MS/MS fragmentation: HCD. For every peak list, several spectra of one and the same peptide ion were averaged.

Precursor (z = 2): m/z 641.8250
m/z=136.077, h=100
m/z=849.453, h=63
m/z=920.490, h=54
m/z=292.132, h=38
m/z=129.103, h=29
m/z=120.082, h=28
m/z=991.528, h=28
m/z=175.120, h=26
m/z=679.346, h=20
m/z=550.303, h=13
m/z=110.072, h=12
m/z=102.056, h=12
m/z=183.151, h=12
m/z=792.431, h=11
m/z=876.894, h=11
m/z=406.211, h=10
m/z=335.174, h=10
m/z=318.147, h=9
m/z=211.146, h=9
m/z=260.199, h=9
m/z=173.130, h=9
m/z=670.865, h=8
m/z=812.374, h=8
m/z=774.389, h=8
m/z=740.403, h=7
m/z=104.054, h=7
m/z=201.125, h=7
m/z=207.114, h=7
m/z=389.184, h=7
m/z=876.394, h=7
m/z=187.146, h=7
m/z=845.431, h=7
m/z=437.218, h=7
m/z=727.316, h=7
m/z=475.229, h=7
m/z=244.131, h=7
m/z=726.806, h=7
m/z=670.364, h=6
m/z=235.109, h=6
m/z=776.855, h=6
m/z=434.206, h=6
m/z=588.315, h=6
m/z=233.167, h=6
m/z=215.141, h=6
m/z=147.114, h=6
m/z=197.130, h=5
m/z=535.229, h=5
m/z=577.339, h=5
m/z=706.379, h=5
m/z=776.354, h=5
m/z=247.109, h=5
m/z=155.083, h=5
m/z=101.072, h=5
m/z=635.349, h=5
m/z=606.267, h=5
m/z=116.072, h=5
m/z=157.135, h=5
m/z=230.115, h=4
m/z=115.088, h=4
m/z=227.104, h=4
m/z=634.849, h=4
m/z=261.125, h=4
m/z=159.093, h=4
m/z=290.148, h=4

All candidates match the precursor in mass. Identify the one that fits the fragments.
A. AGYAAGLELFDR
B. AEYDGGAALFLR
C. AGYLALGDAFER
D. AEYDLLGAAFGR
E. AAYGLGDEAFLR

A, sequence AGYAAGLELFDR. Ion matches (b and y): 11 for A, 1 for B, 3 for C, 1 for D and 3 for E.

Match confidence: 99%
Matched peaks: a2 at 101.072; Imm-E at 102.056; Imm-F at 120.082; Imm-Y at 136.077; y1 at 175.120; YA-28 internal at 207.114; YA internal at 235.109; y2 at 290.148; b3 at 292.132; a5 at 406.211; b5 at 434.206; y3 at 437.218; y4 at 550.303; y5 at 679.346; y6 at 792.431; y7 at 849.453; y8 at 920.490; y9 at 991.528